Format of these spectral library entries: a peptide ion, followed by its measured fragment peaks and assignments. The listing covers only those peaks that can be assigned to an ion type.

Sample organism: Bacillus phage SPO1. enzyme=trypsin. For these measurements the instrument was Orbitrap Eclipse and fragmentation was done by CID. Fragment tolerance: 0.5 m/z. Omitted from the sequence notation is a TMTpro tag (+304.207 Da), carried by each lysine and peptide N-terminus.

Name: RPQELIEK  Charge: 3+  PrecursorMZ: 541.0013
408.18 419 b(4)++
451.12 999 y(1)
452.21 108 y(1) 13C
464.74 236 b(5)++
534.91 304 precursor-H2O+++
580.06 564 y(2)
585.83 882 b(7)++
693.12 350 y(3)
1041.35 143 b(6)
1170.46 130 b(7)
Probability correct: 98%

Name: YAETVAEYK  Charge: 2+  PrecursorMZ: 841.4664
440.15 262 a(1)
451.14 805 y(1)
468.11 739 b(1)
539.08 289 b(2)
614.15 999 y(2)
725.13 126 y(3)-H2O
743.26 660 y(3)
832.22 313 precursor-H2O++
850.22 459 b(5)-H2O
868.24 908 b(5)
913.25 390 y(5)
939.39 743 b(6)
1014.26 460 y(6)
1143.44 211 y(7)
1214.35 709 y(8)
1215.29 282 y(8) 13C
1231.37 450 b(8)
Probability correct: 99%

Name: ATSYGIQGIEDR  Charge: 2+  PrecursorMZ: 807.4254
290.01 190 y(2)
376.18 240 b(1)
477.12 213 b(2)
563.99 207 b(3)
588.95 141 y(5)
727.03 283 b(4)
784.23 366 b(5)
785.30 217 b(5) 13C
798.23 953 precursor-H2O++
887.44 504 y(8)
897.33 361 b(6)
1025.54 676 b(7)
1050.39 196 y(9)
1137.29 374 y(10)
1238.29 687 y(11)
1239.40 353 y(11) 13C
1324.34 466 b(10)
1439.49 999 b(11)
1440.51 159 b(11) 13C
Probability correct: 99%

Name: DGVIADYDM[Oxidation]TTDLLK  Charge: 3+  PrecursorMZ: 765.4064
451.16 638 y(1)
452.12 122 y(1) 13C
564.09 238 y(2)
565.11 93 y(2) 13C
677.23 30 y(3)
689.04 38 b(4)
690.09 21 b(4) 13C
742.85 100 b(11)-H2O++
792.39 39 y(4)
793.32 23 y(4) 13C
809.44 158 b(12)++
865.98 567 b(13)++
913.76 90 b(14)-H2O++ or b(14)-NH3++
922.60 999 b(14)++
Probability correct: 99%